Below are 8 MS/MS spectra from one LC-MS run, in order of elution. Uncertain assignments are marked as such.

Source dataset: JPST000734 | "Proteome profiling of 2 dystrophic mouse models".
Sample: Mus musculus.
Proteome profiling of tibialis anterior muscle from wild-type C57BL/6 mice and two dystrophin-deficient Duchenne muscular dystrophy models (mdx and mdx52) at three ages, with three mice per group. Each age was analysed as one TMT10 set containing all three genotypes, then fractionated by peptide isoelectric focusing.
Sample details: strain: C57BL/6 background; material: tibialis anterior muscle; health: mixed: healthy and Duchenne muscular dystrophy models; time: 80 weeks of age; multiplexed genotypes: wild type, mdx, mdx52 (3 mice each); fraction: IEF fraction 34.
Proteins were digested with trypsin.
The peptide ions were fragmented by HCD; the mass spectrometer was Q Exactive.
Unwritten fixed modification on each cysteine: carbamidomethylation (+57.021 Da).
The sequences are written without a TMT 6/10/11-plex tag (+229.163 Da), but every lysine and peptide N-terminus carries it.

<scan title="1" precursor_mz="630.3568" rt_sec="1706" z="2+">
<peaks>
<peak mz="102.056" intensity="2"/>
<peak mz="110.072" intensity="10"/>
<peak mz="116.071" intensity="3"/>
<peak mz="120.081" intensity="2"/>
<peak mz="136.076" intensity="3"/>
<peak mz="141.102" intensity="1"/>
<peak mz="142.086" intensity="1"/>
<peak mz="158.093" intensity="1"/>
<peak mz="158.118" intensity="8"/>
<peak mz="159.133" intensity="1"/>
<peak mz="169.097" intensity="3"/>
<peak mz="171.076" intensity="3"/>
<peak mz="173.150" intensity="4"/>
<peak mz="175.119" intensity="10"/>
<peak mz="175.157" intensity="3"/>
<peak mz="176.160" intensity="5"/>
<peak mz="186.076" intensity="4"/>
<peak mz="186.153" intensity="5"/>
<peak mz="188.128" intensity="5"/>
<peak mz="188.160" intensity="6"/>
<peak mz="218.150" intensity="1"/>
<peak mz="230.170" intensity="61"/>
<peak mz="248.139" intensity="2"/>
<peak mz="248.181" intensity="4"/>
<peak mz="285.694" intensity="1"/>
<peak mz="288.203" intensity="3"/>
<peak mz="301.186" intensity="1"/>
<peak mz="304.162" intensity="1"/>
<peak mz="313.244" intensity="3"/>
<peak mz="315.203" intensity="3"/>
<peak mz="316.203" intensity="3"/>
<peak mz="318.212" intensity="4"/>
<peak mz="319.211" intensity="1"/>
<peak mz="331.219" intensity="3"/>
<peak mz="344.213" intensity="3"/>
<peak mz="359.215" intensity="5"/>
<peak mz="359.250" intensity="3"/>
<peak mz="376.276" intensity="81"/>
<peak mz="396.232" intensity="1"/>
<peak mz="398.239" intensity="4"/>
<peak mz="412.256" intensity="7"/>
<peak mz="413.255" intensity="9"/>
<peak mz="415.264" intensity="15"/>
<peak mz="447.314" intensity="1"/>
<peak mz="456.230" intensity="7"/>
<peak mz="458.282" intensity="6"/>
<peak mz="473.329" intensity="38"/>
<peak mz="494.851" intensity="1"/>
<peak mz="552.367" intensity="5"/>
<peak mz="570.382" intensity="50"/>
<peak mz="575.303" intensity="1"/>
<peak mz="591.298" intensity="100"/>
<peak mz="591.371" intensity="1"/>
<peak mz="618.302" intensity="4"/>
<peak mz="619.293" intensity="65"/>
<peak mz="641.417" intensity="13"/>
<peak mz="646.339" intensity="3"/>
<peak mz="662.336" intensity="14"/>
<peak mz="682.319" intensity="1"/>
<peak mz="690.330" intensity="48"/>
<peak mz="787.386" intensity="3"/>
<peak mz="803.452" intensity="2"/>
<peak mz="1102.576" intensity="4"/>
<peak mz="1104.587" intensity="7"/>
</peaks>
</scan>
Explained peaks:
y1 +K	376.276
y2 +P	473.329
y3 +P	570.382
y4 +A	641.417
b2 +D(-h2o)E	456.230
b3 +Y	619.293
b4 +A	690.330
b5 +P	787.386
y1-NH3	359.250
y3-H2O	552.367
a3	591.298
a4	662.336
internal AP-CO	141.102
internal AP	169.097
imm(E)	102.056
imm(Y)	136.076
whole tag	230.170
Interpretation: D(-h2o)EYAPPK - 80% / DE(-h2o)YAPPK - 10%
The doubt is over which residue is modified.
Taxon: Mus musculus

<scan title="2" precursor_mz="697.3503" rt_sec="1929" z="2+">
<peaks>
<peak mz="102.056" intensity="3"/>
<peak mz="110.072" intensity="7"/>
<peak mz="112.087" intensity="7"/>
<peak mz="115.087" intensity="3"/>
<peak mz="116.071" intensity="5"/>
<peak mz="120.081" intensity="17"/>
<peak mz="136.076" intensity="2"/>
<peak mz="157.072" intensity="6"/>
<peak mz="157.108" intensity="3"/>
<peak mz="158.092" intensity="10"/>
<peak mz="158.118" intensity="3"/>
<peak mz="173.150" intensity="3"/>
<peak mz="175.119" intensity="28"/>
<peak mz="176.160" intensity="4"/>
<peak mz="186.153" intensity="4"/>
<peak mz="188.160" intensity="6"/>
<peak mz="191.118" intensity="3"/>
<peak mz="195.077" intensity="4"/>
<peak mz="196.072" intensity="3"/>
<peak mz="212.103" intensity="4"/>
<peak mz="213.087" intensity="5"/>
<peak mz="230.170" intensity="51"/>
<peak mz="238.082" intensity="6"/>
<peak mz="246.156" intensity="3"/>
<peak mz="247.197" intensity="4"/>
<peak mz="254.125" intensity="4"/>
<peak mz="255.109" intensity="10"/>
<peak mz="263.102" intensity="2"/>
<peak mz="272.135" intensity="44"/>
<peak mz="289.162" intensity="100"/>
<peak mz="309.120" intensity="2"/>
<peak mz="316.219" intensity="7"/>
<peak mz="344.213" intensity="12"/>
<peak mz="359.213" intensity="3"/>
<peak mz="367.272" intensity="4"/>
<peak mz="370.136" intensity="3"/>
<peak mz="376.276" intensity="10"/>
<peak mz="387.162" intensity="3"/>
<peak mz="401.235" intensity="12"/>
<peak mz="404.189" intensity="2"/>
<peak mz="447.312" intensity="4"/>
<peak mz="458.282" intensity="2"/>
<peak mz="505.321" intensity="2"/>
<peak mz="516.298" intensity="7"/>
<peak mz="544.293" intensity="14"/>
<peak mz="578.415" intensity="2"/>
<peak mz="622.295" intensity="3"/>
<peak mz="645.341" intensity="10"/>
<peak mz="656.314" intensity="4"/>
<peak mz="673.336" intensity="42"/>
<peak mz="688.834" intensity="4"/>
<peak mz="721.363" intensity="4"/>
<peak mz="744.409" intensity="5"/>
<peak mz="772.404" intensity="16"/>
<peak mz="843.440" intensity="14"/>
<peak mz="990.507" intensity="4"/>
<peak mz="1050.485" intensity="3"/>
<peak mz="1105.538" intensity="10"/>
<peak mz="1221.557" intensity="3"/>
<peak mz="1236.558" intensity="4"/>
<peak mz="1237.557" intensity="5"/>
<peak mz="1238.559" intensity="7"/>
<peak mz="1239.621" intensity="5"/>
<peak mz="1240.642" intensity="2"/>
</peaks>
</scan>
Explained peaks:
y1 +R	175.119
y2 +N	289.162
y3 +D	404.189
y5 +AF	622.295
y6 +V	721.363
y9 +GE(me)E	1050.485
b1 +N	344.213
b2 +G	401.235
b3 +E(me)	544.293
b4 +E	673.336
b5 +V	772.404
b6 +A	843.440
b7 +F	990.507
b8 +D	1105.538
y1-H2O	157.108
y1-NH3	158.092
y2-NH3	272.135
y3-NH3	387.162
b4-NH3	656.314
a1	316.219
a3	516.298
a4	645.341
a5	744.409
precursor-NH3++	688.834
internal FD	263.102
imm(E)	102.056
imm(R-NH3)	112.087
imm(F)	120.081
whole tag	230.170
Interpretation: NGE(me)EVAFDNR - 90%
Taxon: Mus musculus
Residues whose order the peaks leave open: none

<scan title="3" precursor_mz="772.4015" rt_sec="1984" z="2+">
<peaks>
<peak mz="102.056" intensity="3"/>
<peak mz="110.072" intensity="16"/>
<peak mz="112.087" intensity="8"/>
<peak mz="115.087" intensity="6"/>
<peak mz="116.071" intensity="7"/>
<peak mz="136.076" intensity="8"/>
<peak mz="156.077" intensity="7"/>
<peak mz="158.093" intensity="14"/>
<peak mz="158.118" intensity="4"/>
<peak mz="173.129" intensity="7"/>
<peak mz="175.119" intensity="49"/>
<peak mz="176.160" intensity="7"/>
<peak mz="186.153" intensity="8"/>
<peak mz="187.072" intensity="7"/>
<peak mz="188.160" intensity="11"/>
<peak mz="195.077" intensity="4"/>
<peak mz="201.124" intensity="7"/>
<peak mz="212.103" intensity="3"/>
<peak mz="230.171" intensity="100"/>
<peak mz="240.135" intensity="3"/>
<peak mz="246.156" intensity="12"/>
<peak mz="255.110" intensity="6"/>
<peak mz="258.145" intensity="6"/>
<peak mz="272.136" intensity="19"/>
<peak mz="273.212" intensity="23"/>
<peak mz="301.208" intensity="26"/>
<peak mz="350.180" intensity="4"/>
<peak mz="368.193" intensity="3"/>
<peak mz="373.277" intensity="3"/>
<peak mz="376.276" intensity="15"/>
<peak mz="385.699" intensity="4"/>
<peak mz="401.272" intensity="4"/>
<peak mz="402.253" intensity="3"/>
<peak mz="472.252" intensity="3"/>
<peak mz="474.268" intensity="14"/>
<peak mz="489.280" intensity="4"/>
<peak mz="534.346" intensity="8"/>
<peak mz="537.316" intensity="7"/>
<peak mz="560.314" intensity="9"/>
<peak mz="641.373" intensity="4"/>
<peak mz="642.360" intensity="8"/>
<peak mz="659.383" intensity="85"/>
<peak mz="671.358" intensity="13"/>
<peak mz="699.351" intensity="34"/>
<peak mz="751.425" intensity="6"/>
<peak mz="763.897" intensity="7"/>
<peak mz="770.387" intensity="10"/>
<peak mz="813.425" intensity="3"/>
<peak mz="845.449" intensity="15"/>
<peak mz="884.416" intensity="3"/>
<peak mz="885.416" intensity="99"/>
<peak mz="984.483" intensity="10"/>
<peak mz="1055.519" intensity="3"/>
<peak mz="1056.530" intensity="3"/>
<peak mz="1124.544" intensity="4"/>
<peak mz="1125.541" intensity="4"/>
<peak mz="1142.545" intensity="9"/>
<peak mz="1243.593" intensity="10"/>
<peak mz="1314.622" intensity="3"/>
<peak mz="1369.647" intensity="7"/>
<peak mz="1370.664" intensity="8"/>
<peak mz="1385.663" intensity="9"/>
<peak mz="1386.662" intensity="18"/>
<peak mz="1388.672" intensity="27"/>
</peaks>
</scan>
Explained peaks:
y1 +R	175.119
y4 +SLN	489.280
y5 +A	560.314
y6 +V	659.383
y8 +AD	845.449
y12	1243.593
b1 +A	301.208
b2 +T	402.253
b5 +D(-h2o)AE	699.351
b6 +A	770.387
b7 +D	885.416
b8 +V	984.483
b9 +A	1055.519
b10 +S	1142.545
y1-NH3	158.093
y2-NH3	272.136
y4-NH3	472.252
y6-H2O	641.373
y6-NH3	642.360
b10-H2O	1124.544
a1	273.212
a5	671.358
internal SL-CO	173.129
internal AD	187.072
internal SL	201.124
internal VAS-H2O	240.135
internal VAS	258.145
imm(E)	102.056
imm(R-NH3)	112.087
whole tag	230.171
b9 isotope	1056.530
b10-H2O isotope	1125.541
Interpretation: ATD(-h2o)AEADVASLNR - 70% / AT(-h2o)DAEADVASLNR - 10% / ATDAE(-h2o)ADVASLNR - 10%
The doubt is over which residue is modified.

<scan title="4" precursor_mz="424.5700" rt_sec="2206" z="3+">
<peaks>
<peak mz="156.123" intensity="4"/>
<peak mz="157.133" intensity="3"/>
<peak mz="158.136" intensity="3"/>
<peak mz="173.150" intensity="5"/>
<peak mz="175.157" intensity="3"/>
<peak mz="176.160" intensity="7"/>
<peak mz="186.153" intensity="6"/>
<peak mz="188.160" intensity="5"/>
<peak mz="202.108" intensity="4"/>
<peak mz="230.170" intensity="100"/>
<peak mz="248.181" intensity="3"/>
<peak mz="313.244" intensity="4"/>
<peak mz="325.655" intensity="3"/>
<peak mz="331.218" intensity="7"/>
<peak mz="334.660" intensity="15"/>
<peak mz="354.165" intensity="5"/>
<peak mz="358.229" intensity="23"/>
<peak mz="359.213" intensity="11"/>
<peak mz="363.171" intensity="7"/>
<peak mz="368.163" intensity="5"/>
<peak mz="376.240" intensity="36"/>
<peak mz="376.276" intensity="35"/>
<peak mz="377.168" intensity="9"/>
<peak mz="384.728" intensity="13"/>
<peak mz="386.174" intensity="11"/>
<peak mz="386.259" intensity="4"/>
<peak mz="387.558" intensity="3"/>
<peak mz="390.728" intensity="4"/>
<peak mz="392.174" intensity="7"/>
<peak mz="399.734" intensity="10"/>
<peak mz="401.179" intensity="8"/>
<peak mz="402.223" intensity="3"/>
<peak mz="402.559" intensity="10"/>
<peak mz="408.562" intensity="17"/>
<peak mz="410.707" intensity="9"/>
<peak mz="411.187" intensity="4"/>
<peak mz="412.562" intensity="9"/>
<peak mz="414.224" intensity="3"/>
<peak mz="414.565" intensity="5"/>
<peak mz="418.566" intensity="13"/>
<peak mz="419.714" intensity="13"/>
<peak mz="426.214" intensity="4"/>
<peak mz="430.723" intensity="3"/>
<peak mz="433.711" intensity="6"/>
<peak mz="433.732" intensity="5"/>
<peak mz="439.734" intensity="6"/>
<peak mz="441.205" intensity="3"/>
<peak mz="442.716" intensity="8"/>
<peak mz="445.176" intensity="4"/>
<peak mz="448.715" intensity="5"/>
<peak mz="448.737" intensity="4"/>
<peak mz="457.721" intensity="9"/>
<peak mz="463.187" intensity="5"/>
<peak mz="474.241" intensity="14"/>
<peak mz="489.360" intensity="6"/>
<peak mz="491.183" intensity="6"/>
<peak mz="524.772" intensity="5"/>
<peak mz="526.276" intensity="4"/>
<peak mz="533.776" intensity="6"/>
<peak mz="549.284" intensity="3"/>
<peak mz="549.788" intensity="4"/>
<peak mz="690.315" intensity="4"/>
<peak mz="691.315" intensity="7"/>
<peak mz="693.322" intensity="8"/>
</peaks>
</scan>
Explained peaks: no assignments
Interpretation: none found

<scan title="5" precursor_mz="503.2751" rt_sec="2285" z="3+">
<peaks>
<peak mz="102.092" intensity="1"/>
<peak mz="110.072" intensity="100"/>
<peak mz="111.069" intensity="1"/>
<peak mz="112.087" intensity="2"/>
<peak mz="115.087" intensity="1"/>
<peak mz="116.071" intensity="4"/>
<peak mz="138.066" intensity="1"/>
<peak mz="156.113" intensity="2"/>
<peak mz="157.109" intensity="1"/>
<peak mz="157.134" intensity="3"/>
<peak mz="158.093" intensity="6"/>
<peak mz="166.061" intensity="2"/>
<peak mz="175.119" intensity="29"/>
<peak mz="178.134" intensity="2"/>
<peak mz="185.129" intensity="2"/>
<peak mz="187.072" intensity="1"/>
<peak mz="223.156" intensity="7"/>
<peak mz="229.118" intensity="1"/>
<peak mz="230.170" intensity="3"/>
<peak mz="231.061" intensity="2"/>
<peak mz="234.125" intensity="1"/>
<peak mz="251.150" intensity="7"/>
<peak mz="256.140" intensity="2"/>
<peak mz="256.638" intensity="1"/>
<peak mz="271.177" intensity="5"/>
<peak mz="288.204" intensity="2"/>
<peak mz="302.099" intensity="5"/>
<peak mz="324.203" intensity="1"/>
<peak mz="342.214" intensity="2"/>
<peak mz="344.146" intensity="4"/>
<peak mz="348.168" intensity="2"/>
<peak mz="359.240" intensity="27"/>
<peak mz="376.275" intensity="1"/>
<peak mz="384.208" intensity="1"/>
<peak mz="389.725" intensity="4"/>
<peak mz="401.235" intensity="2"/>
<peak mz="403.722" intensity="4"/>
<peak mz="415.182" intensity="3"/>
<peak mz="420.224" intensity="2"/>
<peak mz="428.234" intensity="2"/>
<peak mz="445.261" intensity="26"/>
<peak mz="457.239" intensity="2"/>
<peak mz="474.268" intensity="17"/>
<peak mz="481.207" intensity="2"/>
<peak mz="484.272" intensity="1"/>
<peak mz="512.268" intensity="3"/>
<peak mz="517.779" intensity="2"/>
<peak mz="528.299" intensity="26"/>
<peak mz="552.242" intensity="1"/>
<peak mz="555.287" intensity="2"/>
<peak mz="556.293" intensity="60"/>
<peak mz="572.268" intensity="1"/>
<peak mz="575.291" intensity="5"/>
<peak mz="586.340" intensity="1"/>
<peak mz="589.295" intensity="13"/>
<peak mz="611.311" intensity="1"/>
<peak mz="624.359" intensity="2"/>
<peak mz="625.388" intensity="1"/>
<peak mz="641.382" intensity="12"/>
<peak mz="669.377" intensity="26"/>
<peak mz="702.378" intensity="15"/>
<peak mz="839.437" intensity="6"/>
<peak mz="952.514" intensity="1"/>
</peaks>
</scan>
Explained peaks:
y1 +R	175.119
y2 +L	288.204
y3 +A	359.240
y4 +D	474.268
y5 +D	589.295
y6 +L	702.378
y7 +H	839.437
y7++	420.224
y8 +L	952.514
b2 +D(-h2o)T	428.234
b3 +Q	556.293
b4 +L	669.377
b5++ +H	403.722
b7++ +LD	517.779
b8++ +D	575.291
y1-H2O	157.109
y1-NH3	158.093
y2-NH3	271.177
y3-NH3	342.214
y4-NH3	457.239
y5-NH3	572.268
a3	528.299
a4	641.382
internal AL-CO	157.134
internal AL	185.129
internal DA	187.072
internal LH-CO	223.156
internal LD	229.118
internal DD	231.061
internal LH	251.150
internal DDA	302.099
internal LDD	344.146
internal LDDA	415.182
internal HLDD	481.207
imm(H)	110.072
imm(R-NH3)	112.087
whole tag	230.170
Interpretation: D(-h2o)TQLHLDDALR - 75% / DT(-h2o)QLHLDDALR - 10%
The doubt is over which residue is modified.

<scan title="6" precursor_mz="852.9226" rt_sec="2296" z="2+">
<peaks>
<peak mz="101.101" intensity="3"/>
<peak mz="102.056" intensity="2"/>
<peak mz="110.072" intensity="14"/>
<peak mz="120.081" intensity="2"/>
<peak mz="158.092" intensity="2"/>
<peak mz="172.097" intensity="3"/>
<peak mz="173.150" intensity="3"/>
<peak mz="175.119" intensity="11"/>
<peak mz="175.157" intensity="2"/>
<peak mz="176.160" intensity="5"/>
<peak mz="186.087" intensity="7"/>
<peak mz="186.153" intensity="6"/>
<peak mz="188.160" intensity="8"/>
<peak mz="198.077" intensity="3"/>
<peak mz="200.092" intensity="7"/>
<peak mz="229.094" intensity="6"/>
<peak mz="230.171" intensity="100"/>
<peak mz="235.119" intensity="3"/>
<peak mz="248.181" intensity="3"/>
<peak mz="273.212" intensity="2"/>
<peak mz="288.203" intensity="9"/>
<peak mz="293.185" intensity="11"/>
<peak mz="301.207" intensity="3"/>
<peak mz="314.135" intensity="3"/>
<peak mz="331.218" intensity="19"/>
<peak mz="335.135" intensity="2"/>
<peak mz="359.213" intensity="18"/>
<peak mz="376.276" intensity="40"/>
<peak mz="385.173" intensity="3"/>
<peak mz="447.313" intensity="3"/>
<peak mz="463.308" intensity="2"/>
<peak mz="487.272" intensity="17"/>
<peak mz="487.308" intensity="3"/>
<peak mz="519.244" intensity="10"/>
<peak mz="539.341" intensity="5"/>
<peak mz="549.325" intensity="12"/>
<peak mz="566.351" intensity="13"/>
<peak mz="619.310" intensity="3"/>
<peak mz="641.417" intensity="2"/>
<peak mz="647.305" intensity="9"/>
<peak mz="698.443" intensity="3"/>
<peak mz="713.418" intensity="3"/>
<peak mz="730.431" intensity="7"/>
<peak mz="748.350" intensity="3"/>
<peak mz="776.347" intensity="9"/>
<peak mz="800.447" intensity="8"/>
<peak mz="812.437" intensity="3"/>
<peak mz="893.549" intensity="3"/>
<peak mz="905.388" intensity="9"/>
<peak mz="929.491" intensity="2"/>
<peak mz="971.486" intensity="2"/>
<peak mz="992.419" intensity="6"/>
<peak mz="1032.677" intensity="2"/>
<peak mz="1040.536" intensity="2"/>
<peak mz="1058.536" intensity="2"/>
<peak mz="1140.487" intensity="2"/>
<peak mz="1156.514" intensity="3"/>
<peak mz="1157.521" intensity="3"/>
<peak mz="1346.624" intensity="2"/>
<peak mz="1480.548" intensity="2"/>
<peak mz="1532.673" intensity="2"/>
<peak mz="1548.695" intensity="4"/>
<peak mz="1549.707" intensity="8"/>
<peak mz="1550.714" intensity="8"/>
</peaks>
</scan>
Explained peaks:
y1 +K	376.276
y2 +W(kyn)	566.351
y3 +F	713.418
y4 +S	800.447
y5 +E	929.491
y6 +E	1058.536
y8 +CQ	1346.624
b1 +E	359.213
b2 +C	519.244
b3 +Q	647.305
b4 +E	776.347
b5 +E	905.388
b6 +S	992.419
y2-NH3	549.325
a1	331.218
a3	619.310
a4	748.350
imm(E)	102.056
imm(F)	120.081
whole tag	230.171
Interpretation: ECQEESFW(kyn)K - 90%
Taxon: Mus musculus
Residues whose order the peaks leave open: none

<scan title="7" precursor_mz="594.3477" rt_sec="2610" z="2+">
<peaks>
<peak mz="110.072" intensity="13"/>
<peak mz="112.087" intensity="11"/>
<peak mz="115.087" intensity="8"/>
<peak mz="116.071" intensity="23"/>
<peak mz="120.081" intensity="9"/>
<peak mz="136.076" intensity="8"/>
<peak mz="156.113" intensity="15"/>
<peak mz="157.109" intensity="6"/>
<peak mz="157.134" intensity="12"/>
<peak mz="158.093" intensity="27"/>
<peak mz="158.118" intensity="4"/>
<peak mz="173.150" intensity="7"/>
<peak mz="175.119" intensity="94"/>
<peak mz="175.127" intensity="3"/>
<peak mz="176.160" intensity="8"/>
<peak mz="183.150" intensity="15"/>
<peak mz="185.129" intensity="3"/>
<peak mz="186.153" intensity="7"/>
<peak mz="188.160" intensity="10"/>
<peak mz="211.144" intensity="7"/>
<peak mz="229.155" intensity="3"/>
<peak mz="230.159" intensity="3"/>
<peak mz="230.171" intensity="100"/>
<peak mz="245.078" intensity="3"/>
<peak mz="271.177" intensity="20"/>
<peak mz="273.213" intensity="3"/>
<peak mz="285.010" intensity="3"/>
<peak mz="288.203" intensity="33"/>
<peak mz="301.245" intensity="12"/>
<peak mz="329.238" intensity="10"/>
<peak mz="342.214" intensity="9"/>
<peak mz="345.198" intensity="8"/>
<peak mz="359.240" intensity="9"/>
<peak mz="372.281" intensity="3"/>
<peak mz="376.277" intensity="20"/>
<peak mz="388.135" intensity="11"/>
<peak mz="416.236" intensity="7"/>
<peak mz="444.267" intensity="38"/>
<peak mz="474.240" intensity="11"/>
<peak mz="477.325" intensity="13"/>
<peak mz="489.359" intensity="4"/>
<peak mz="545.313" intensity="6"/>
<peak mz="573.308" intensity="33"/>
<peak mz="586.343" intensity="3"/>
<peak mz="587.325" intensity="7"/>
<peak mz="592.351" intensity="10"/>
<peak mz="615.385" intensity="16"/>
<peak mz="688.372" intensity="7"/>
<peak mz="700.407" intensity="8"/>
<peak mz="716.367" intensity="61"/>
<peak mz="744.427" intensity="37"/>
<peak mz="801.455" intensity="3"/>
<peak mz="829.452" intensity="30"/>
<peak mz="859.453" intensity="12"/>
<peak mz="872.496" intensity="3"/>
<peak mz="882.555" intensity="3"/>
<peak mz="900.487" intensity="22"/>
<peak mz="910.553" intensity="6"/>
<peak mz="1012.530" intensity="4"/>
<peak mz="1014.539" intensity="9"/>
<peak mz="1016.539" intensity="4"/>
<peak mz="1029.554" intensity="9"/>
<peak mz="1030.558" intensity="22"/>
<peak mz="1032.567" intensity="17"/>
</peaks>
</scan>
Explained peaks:
y1 +R	175.119
y2 +L	288.203
y3 +A	359.240
y5 +E(me)I	615.385
y6 +E	744.427
y7 +D	859.453
b1 +V	329.238
b2 +D	444.267
b3 +E	573.308
b4 +E(me)	716.367
b5 +I	829.452
b6 +A	900.487
y1-H2O	157.109
y1-NH3	158.093
y2-NH3	271.177
y3-NH3	342.214
a1	301.245
a3	545.313
a4	688.372
a5	801.455
a6	872.496
internal IA-CO	157.134
internal IA	185.129
internal DE	245.078
internal DEE(me)	388.135
imm(R-NH3)	112.087
whole tag	230.171
Interpretation: VDEE(me)IALR - 85%
Taxon: Mus musculus
Residues whose order the peaks leave open: none

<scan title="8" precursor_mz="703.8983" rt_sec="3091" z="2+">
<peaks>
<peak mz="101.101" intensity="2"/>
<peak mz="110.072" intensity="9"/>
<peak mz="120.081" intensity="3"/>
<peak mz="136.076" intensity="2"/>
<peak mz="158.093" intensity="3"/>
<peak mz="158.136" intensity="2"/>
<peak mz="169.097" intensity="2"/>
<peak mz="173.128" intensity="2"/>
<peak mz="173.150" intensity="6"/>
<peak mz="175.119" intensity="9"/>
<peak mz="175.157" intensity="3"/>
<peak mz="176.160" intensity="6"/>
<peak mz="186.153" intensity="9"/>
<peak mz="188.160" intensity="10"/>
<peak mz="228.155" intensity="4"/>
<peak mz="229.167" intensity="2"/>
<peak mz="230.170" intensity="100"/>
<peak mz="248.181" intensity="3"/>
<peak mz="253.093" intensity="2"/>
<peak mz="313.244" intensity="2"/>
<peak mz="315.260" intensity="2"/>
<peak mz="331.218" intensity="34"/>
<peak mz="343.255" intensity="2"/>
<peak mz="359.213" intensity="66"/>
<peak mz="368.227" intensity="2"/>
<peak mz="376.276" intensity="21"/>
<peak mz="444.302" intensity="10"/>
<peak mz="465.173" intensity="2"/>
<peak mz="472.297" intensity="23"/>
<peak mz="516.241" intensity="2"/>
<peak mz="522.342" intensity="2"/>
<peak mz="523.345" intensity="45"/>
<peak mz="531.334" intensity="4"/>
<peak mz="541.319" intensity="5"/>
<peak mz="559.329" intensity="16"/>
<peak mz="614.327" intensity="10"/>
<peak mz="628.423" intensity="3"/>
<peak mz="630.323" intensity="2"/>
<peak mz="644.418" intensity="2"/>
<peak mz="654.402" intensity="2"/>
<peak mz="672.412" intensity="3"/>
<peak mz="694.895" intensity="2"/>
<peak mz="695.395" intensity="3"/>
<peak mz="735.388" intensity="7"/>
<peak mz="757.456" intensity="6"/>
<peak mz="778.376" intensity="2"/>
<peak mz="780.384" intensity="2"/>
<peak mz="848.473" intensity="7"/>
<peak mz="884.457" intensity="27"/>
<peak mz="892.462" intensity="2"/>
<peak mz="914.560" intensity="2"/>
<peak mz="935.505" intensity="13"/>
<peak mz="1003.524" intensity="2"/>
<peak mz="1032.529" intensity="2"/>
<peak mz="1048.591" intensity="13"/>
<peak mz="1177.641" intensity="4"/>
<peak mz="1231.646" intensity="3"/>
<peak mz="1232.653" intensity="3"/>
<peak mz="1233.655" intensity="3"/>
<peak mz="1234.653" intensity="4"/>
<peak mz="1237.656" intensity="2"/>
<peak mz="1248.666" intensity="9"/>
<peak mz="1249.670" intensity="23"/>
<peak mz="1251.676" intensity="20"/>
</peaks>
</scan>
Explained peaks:
y1 +K	376.276
y2 +F	523.345
y4 +D(-h2o)D	735.388
y5 +L	848.473
y6 +S	935.505
y7 +L	1048.591
b1 +E	359.213
b2 +L	472.297
b3 +S	559.329
b4 +L	672.412
b6 +D(-h2o)D	884.457
b3-H2O	541.319
b4-H2O	654.402
a1	331.218
a2	444.302
a3	531.334
a4	644.418
precursor-H2O++	694.895
precursor-NH3++	695.395
imm(F)	120.081
whole tag	230.170
Interpretation: ELSLD(-h2o)DFK - 45% / ELSLDD(-h2o)FK - 45%
The doubt is over which residue is modified.